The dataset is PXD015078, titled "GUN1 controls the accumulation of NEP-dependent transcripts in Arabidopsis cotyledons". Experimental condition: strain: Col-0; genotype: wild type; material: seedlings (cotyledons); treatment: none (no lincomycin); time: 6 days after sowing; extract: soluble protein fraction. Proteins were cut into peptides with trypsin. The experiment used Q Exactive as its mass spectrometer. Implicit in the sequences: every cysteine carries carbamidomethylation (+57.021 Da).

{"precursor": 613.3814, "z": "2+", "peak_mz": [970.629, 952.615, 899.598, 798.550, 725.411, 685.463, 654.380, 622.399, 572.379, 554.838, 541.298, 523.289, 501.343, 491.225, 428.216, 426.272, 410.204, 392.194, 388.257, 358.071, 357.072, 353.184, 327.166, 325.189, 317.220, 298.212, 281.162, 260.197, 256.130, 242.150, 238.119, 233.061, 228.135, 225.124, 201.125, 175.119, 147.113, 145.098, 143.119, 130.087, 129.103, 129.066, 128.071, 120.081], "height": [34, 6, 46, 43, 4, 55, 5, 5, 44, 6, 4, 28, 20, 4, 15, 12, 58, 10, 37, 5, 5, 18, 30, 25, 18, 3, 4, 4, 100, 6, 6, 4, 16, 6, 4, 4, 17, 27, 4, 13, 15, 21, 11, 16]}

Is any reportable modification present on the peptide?
Yes, modified as follows: formylation on the N-terminus.

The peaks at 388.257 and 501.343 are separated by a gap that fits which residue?
A residue mass of 113.084, that of leucine or isoleucine (L/I), matches the observed gap of 113.086.

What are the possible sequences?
{"[+27.9949]-VQATLLALAGLK": "strong"}

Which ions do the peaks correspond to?
y1+: 147.113
y2+: 260.197
y3+: 317.220
y4+: 388.257
y5+: 501.343
y6+: 572.379
y7+: 685.463
y8+: 798.550
y9+: 899.598
y10+: 970.629
b1+: 128.071
b2+: 256.130
b3+: 327.166
b4+: 428.216
b5+: 541.298
b6+: 654.380
b7+: 725.411
y1-H2O+: 129.103
y1-NH3+: 130.087
y10-H2O+: 952.615
b2-H2O+: 238.119
b4-H2O+: 410.204
b5-H2O+: 523.289
a2+: 228.135
AG internal: 129.066
LAG internal: 242.150
LLA internal: 298.212

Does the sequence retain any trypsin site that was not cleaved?
No missed sites.